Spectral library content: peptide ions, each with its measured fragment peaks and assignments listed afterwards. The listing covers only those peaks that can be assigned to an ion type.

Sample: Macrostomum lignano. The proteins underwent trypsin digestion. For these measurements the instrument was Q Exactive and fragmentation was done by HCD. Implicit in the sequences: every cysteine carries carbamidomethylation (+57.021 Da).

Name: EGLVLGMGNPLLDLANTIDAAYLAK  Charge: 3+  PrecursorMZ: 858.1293
102.056; 11 a1
129.102; 37 y1-18
136.076; 18 imm(Y)
147.113; 16 y1
169.061; 11 b2-18
185.165; 12 int LV-28
187.071; 37 b2
201.123; 17 y2-17
211.145; 33 int PL
213.159; 12 int LV
218.150; 17 y2
227.175; 11 int LL
272.161; 10 a3
300.155; 100 b3
324.228; 32 int PLL
331.233; 19 y3
360.135; 11 int GMGN
371.230; 16 a4
381.213; 18 b4-18
399.224; 49 b4
439.257; 64 int PLLD
494.297; 48 y4
551.318; 10 b6-18
636.370; 18 y6
751.398; 42 y7
864.479; 32 y8
871.434; 46 b9
965.531; 17 y9
1079.568; 41 y10
1150.617; 30 y11
Certainty: very strong